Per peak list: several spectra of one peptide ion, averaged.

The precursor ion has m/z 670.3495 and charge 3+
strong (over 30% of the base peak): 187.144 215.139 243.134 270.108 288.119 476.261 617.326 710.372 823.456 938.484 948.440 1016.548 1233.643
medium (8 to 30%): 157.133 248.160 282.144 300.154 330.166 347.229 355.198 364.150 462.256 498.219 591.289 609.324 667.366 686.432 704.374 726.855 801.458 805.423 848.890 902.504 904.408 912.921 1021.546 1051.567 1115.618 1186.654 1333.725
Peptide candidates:
* IEGVEFFAVN[Deamidated]TDAQALRK [90%]
Modifications: deamidation on N10
Monoisotopic mass: 2008.0266 Da
Explained intensity: 19%
Bond coverage: 5 of 17
From protein: Cell division protein FtsZ (ftsZ, P0A9A6)
Residues: 34-51
Residues the ladder does not order: I1-E2, V4-N10, A13-K18
Fragment ions:
215.139: a2
243.134: b2
282.144: b3-H2O
300.154: b3
686.432: y6
801.458: y7
902.504: y8

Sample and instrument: The sample analysed here came from Escherichia coli. How were the ions fragmented? By HCD.